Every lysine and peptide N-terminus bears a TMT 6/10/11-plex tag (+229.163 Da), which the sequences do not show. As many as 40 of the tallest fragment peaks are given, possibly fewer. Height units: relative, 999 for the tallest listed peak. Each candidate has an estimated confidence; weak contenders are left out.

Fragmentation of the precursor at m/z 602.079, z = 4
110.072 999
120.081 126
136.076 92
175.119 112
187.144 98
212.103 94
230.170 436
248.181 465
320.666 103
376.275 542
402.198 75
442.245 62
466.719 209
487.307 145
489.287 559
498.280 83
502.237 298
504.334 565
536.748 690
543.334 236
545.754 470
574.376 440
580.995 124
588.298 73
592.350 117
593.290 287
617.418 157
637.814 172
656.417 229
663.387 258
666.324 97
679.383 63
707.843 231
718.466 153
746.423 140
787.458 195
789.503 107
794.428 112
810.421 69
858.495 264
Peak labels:
- 110.072: imm H
- 136.076: imm Y
- 230.170: intact tag
- 320.666: b4++
- 376.275: y1
- 402.198: b5++
- 466.719: b6++
- 502.237: b7++
- 504.334: y2
- 536.748: b8-H2O++
- 545.754: b8++
- 593.290: b9-H2O++
- 617.418: y3
- 637.814: b10++
- 666.324: b11++
- 707.843: b12-H2O++
- 718.466: y4
- 789.503: y5
Putative peptide: TDHGYEASIAGTAIATLQK (prob. 0.98)
Elemental formula: C100[13C]8H175N25[15N]2O34 | Cleavages seen: 12 of 18 | Protein: Titin (TTN, A0A5F5PKC5) | Precursor neutral mass: 2404.287 Da | Residues the ladder does not order: T1-G4, I9-A10, T12-I14

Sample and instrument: Organism: Equus caballus. The sample: strain: Warmblood; material: gluteus medius muscle; mixed groups: myofibrillar myopathy and control horses in one TMT10 set; extract: RIPA buffer protein extract, tryptic peptides. Proteolysis was carried out with trypsin. Recorded on Q Exactive HF.